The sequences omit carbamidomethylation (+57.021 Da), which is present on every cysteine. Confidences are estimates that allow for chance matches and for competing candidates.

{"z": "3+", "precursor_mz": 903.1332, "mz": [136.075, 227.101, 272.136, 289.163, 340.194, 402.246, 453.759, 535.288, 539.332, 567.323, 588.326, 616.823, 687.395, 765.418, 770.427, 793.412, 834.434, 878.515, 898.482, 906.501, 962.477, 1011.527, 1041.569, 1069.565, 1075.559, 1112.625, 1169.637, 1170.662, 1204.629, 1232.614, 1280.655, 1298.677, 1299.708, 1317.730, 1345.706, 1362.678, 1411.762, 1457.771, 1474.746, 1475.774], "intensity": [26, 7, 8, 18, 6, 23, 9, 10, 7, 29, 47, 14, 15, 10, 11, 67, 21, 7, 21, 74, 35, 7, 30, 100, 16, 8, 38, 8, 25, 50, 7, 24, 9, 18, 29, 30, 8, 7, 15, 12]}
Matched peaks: 136.075 [Imm-Y], 227.101 [internal-EP], 272.136 [y2-NH3], 289.163 [y2], 402.246 [y3], 453.759 [b8 2+], 535.288 [b9 2+], 539.332 [a5], 567.323 [b5], 588.326 [y4], 616.823 [b10 2+], 687.395 [y5], 765.418 [a7], 770.427 [y6-CH4SO], 793.412 [b7], 834.434 [y6], 898.482 [y7-CH4SO], 906.501 [b8], 962.477 [y7], 1041.569 [a9], 1069.565 [b9], 1075.559 [y8], 1112.625 [y9-CH4SO], 1169.637 [y10-CH4SO], 1204.629 [a10], 1232.614 [b10], 1298.677 [y11-CH4SO], 1345.706 [b11], 1362.678 [y11], 1411.762 [y12-CH4SO], 1457.771 [y12-H2O], 1474.746 [b12], 1475.774 [y12]
Plausible peptides:
1. RAEPLPEIYYIEGTLQM(+15.99)VWINR, 0.99
Elemental formula: C124H191N31O35S | Theoretical neutral mass: 2706.3840 Da | Precursor error: -2.3 ppm | Explained intensity: 93% | Residues the ladder does not order: R1-L5, P6-E7, G13-T14, N21-R22

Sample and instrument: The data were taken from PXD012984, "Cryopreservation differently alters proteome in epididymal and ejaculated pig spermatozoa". Sample origin: Sus scrofa domesticus. Recorded for this sample: material: spermatozoa. For digestion, trypsin was used. Measured on TripleTOF 5600.